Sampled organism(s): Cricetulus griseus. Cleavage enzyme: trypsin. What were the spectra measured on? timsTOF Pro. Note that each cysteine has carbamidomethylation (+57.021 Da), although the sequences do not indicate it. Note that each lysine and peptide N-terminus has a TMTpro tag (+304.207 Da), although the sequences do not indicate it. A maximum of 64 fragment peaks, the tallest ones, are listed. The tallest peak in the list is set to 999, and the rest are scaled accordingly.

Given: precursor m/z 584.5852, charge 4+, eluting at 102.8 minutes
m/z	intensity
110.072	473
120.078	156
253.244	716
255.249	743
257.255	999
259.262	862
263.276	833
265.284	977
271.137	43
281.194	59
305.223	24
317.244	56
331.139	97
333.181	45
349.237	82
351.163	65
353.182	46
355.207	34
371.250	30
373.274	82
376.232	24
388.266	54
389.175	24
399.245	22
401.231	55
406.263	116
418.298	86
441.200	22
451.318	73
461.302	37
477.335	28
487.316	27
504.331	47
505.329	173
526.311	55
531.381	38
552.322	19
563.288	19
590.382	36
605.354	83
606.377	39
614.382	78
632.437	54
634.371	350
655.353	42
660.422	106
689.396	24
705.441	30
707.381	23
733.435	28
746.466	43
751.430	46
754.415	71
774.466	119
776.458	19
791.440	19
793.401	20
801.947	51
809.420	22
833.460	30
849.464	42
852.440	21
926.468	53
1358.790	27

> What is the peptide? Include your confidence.
TVEVPFKGDVEHTIR
Probability: 99%
Other contenders: none

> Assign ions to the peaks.
ion	m/z
Imm-H	110.072
Imm-F	120.078
b1	406.263
a2	477.335
b2-H2O	487.316
b2	505.329
y4	526.311
a3	606.377
b3	634.371
y5	655.353
b7++	705.441
b4	733.435
y6	754.415
y11++	801.947
y8	926.468
y9	1358.790

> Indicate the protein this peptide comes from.
GMP reductase (Gmpr2, G3HDD3), residues 292 to 306.

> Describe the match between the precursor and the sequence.
Using the theoretical m/z of 584.5871, one obtains an error of -3.2 ppm.

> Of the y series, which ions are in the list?
y4, y5, y6, y8, y9 and y11.

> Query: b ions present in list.
b1, b2, b3, b4 and b7.